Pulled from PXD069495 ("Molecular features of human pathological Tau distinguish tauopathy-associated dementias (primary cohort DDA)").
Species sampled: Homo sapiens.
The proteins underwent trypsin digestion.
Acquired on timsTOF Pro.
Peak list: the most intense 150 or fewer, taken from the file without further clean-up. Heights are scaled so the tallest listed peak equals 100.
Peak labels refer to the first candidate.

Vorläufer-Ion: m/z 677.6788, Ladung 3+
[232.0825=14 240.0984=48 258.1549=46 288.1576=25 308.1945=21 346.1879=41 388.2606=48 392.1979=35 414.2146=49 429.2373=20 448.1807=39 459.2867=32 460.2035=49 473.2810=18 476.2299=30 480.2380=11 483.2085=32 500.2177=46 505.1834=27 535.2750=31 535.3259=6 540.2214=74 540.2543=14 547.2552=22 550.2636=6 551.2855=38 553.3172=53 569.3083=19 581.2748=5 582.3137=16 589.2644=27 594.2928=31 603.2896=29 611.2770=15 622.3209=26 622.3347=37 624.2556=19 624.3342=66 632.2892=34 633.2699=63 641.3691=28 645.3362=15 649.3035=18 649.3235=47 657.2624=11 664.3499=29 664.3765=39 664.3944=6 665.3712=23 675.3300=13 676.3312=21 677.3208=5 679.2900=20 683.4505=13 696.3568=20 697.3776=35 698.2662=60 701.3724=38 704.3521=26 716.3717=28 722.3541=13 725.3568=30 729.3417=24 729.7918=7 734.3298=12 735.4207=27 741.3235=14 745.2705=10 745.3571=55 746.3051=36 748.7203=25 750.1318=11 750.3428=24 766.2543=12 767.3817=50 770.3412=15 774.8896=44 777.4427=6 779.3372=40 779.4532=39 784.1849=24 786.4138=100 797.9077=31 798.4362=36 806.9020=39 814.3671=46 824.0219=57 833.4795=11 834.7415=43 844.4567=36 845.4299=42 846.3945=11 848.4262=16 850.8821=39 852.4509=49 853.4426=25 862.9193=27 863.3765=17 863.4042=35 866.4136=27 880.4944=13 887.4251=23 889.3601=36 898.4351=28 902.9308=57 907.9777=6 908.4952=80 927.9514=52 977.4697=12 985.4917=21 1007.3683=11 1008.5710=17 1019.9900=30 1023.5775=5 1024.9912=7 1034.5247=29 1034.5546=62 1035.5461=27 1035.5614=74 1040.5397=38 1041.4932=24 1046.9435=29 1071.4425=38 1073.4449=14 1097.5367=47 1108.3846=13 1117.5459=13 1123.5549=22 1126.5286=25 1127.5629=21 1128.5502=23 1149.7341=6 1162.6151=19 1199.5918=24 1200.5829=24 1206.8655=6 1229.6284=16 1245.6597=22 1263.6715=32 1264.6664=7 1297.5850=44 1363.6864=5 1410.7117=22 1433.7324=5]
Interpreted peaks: 388.2606 is y3 | 535.3259 is y4 | 664.3765 is y5 | 777.4427 is y6 | 1034.5546 is y8 | 1162.6151 is y9 | 1263.6715 is y10 | 1410.7117 is y11 | 806.9020 is y13^2+ | 288.1576 is b3 | 1245.6597 is y10-H2O | 797.9077 is y13-H2O^2+ | 603.2896 is b6-H2O | 750.3428 is b7-H2O | 1035.5614 is y8 M+1 | 1264.6664 is y10 M+1
ID: SISMTTFTQQEIEFLQK (90%)
Mods: none; Protein match: Arf-GAP domain and FG repeat-containing protein 1 (AGFG1, P52594); Position in protein: 67-83; Precursor neutral mass: 2030.015 Da; Order taken from the database: S1-S3, Q10-E11, L15-K17